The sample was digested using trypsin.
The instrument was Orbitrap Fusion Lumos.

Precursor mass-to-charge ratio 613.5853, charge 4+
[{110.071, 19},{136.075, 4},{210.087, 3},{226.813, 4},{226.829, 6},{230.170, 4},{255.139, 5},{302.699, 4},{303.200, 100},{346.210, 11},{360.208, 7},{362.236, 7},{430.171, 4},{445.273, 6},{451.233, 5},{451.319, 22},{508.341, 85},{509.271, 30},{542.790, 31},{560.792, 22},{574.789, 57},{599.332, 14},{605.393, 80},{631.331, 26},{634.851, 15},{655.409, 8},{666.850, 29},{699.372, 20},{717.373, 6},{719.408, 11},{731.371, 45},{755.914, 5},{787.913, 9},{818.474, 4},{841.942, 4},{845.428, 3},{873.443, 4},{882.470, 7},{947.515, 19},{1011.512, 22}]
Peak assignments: y1 +K[TMTpro] = 451.319, y2 +G = 508.341, y3 +P = 605.393, y3^2 = 303.200, b1 +[TMTpro]-G = 362.236, b2 +M[Oxidation] = 509.271, b4 +PL = 719.408, b5 +Y = 882.470, b6 +E = 1011.512, b7^2 +H = 574.789, b8^2 +I = 631.331, b9^2 +A = 666.850, b10^2 +E = 731.371, b11^2 +L = 787.913, b13^2 +NG = 873.443, b2-CH4SO = 445.273, b4-CH4SO = 655.409, b5-CH4SO = 818.474, b6-CH4SO = 947.515, internal-YEH = 430.171, internal-EHIA = 451.233, immonium H = 110.071, immonium Y = 136.075
Best match: [TMTpro]-GM[Oxidation]PLYEHIAELNGTPGK[TMTpro]
ID confidence: near certain, 99%
Next best: n/a
Modifications: a TMTpro tag on the N-terminus, oxidation on M2 and a TMTpro tag on K17 | Calculated monoisotopic mass: 2450.3125 Da | Share of listed intensity explained: 79% | Bond coverage: 14 of 16 | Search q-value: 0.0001